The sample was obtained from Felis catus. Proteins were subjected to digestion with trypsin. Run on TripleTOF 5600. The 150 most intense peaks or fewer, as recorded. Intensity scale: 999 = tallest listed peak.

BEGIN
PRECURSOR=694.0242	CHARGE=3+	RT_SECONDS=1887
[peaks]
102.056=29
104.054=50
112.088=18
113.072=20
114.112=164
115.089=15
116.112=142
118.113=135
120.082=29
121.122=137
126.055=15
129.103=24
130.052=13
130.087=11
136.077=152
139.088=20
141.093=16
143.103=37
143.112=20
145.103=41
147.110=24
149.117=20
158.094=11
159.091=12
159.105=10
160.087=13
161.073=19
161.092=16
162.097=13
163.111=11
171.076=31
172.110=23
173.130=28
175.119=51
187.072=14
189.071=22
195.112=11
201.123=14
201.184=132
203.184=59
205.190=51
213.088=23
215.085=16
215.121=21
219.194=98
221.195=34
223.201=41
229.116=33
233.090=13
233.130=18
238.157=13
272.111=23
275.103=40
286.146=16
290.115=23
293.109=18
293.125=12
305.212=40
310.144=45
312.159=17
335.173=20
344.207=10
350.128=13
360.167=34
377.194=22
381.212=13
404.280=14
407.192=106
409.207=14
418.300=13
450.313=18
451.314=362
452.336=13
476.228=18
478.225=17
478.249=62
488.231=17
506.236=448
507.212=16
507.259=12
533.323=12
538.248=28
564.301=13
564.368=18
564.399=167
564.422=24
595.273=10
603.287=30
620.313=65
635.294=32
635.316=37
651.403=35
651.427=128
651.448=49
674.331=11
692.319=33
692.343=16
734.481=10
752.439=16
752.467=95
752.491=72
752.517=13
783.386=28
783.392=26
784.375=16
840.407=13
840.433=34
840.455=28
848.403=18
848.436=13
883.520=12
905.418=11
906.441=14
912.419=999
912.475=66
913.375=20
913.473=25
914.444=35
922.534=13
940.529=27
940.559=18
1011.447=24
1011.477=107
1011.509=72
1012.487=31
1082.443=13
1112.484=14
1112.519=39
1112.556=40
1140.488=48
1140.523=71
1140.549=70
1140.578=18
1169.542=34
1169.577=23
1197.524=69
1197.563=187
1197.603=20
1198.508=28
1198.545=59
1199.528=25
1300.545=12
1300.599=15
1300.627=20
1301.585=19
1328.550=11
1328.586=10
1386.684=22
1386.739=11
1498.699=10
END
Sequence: [Acetyl]-SYGRPPPDVEGMTSLK[iTRAQ8plex]
Chance of being right: 0.99
PTMs: acetylation on the N-terminus and an iTRAQ 8-plex tag on K16
Calculated monoisotopic mass: 2079.0613 Da
Error: -5.1 ppm
From protein: Serine/arginine-rich splicing factor 2 (SRSF2, A0ABI7Z0P2)
Position in protein: 2-17
Protein's organism: Felis catus
Observed mass: 2079.051 Da
Interpreted peaks:
ion	m/z
y1	451.314
y2	564.399
y3	651.427
y4	752.491
y5	883.520
y6	940.529
b2	293.109
b3	350.128
b4	506.236
b5	603.287
b8	912.419
b9	1011.477
b10	1140.523
b11	1197.563
b12	1328.586
y4-H2O	734.481
y6-H2O	922.534
b2-H2O	275.103
b4-H2O	488.231
a1	102.056
a12	1300.599
int(PP)	195.112
int(SL)	201.123
int(VE)	229.116
int(GMT)	290.115
int(PPPD)	407.192
int(PPDV)	409.207
int(PPDVE)	538.248
immonium M	104.054
immonium Y	136.077
whole tag	305.212
reporter	114.112
reporter	116.112
reporter	118.113
reporter	121.122
b9 isotope	1012.487